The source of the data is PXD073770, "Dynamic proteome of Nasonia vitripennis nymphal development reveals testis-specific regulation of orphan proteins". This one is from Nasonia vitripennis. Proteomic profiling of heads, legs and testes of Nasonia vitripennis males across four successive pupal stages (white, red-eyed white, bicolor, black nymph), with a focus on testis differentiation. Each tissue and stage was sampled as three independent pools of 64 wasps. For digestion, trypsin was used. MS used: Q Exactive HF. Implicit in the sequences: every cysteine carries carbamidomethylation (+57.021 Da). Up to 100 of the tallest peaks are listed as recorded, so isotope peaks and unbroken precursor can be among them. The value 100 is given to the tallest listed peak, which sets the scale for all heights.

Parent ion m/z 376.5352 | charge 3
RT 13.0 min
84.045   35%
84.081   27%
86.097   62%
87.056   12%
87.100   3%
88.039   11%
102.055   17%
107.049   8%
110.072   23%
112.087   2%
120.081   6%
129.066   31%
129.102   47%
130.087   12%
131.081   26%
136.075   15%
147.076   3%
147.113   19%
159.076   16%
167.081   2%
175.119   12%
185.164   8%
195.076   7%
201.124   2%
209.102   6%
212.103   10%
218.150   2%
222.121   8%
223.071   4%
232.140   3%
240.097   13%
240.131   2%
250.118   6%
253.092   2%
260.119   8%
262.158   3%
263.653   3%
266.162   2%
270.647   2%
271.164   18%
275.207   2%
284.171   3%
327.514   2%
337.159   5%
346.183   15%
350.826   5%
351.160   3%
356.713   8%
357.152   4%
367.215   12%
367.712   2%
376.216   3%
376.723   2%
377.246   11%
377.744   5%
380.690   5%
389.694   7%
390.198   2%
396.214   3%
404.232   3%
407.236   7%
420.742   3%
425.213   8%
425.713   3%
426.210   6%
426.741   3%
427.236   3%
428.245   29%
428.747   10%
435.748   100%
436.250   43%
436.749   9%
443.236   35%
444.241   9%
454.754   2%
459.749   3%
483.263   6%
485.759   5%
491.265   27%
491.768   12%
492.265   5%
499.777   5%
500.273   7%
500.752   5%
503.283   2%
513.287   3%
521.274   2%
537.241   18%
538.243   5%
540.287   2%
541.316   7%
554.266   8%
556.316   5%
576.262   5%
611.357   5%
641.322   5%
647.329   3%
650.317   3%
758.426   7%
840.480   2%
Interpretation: EQGTRLPNGR (prob. 99%)
Molecular formula: C45H78N18O16
Mass error: -0.5 ppm
Matched intensity: 45%
Cleavages seen: 9 of 9
Source protein: Protein kinase domain-containing protein (100117808, A0A7M7M2H8)
Order not shown by the fragments: none
Annotation:
- 84.045: imm E-H2O
- 86.097: imm L/I
- 87.056: imm N
- 87.100: imm L/I iso1
- 102.055: a1
- 112.087: imm R-NH3
- 175.119: y1
- 222.121: y4^2+
- 232.140: y2
- 240.097: b2-H2O
- 346.183: y3
- 356.713: y6^2+
- 407.236: y7^2+
- 426.210: y4-NH3
- 426.741: y8-H2O^2+
- 427.236: y8-NH3^2+
- 435.748: y8^2+
- 436.250: y8^2+ iso1
- 436.749: y8^2+ iso2
- 443.236: y4
- 444.241: y4 iso1
- 491.265: y9-NH3^2+
- 491.768: y9-NH3^2+ iso1
- 492.265: y9-NH3^2+ iso2
- 499.777: y9^2+
- 554.266: b5-H2O
- 556.316: y5